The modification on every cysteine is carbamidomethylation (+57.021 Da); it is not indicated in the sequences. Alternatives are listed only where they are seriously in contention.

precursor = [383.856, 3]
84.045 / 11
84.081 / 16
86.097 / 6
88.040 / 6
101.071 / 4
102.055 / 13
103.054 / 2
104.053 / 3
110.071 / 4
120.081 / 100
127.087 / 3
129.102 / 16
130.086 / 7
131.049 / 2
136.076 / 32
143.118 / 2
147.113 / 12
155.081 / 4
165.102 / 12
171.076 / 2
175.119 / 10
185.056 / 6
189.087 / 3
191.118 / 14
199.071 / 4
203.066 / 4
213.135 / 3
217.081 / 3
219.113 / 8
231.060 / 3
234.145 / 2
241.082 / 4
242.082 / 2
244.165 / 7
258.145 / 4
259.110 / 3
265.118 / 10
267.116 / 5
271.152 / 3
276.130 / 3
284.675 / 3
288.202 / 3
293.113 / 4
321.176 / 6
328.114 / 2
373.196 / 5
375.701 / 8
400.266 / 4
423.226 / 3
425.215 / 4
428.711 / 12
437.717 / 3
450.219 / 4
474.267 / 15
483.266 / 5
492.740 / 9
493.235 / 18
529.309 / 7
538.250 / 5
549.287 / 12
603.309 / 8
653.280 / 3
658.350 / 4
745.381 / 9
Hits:
1. FQESEERPK, probability 0.99
Formula: C49H76N14O18
Calculated monoisotopic mass: 1148.5462 Da
Intensity explained: 51%
From protein: Heat shock 70 kDa protein 4 (Hspa4, Q61316)
Residues: 690-698
Protein's organism: Mus musculus
Neutral mass: 1148.546 Da
Peaks accounted for: 120.081 -> F immonium | 493.235 -> y8-NH3 2+ | 84.081 -> K-NH3 immonium | 129.102 -> y1-H2O | 102.055 -> E immonium | 428.711 -> y7-H2O 2+ | 147.113 -> y1 | 84.045 -> E-H2O immonium | 492.740 -> y8-H2O 2+ | 745.381 -> y6 | 244.165 -> y2 | 529.309 -> y4 | 130.086 -> y1-NH3 | 373.196 -> y6 2+ | 101.071 -> Q immonium | 658.350 -> y5 | 400.266 -> y3 | 276.130 -> b2 | 437.717 -> y7 2+ | 259.110 -> b2-NH3

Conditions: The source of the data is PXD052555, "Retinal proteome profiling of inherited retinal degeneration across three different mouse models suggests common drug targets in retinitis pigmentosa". Sample organism: Mus musculus. Recorded for this sample: material: retina; genotype: wild type; health: healthy; time: postnatal day 38; setting: dark rearing to postnatal day 28, then cyclic light rearing for 9 days; sex: female. The digest was prepared with trypsin. Setup: Q Exactive, HCD.